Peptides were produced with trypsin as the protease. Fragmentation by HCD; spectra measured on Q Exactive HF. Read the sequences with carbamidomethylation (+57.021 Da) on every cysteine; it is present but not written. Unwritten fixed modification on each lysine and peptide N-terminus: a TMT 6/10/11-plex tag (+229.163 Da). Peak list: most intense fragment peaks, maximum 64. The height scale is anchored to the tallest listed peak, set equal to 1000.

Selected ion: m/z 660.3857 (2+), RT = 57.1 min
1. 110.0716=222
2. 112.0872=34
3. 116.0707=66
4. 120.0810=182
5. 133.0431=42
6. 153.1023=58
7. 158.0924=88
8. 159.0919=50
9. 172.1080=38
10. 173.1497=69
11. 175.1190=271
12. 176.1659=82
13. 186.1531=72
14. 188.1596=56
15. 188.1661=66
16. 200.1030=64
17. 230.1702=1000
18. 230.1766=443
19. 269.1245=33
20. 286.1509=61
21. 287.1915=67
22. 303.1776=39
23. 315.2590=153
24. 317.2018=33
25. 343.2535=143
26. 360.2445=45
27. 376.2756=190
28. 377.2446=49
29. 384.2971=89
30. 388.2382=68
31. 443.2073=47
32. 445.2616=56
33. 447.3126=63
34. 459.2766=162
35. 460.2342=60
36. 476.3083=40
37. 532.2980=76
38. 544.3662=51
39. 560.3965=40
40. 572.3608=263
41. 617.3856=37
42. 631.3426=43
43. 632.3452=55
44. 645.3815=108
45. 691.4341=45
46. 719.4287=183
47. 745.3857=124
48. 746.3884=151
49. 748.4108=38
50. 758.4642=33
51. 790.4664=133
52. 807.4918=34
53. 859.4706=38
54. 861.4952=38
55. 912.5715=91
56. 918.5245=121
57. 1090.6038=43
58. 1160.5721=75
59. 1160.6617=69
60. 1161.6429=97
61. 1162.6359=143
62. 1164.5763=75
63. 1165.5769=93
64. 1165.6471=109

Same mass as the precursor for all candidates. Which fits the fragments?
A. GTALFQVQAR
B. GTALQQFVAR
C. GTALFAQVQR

GTALFAQVQR, labeled C. Matched b and y ions: 8 for A, 7 for B and 11 for C.

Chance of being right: 99%
Ions assigned: {"112.0872": "immonium R-NH3", "120.0810": "immonium F", "158.0924": "y1-NH3", "175.1190": "y1", "230.1702": "tag ion", "286.1509": "y2-NH3", "287.1915": "b1", "303.1776": "y2", "360.2445": "a2", "388.2382": "b2", "459.2766": "b3", "544.3662": "a4", "572.3608": "b4", "691.4341": "a5", "719.4287": "b5", "748.4108": "y6", "790.4664": "b6", "861.4952": "y7", "918.5245": "b7"}